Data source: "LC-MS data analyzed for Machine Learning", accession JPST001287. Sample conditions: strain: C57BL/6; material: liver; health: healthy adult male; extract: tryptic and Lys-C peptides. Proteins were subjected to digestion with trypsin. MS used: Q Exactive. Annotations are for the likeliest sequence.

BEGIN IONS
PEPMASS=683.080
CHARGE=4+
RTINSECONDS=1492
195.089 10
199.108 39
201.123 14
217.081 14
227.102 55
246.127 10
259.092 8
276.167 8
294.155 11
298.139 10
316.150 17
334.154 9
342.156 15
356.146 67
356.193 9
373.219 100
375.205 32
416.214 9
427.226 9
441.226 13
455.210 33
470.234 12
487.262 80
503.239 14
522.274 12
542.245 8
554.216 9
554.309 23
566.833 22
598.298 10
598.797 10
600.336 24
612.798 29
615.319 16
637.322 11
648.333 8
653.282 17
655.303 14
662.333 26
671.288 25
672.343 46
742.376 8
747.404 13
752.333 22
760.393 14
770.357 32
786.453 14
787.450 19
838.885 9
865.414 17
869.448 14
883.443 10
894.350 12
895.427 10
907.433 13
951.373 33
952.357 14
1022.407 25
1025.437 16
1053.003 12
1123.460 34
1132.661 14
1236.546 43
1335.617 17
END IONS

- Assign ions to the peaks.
  276.167 [y2]; 373.219 [y3]; 487.262 [y4]; 615.319 [y5]; 672.343 [y6]; 894.350 [y7]; 951.373 [y8]; 1022.407 [y9]; 1123.460 [y10]; 1236.546 [y11]; 1335.617 [y12]; 838.885 [y15^2+]; 895.427 [y16^2+]; 1053.003 [y19^2+]; 356.193 [y3-17]; 470.234 [y4-17]; 598.298 [y5-17]; 294.155 [internal-GHV]; 298.139 [internal-APE]; 316.150 [internal-EVS]; 342.156 [internal-FGH]; 356.146 [internal-PEE]; 441.226 [internal-FGHV]; 455.210 [internal-PEEV]; 542.245 [internal-PEEVS]; 671.288 [internal-PEEVSE]

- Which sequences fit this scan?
  VAPEEVSEVIFGHVLTAGC[+119.0041]GQNPTR - 90%

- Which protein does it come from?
  Acetyl-CoA acetyltransferase, cytosolic (Acat2, Q8CAY6), residues 47 to 71 (other genes whose proteins hold it: 1).

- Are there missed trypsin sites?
  Missed cleavages: none.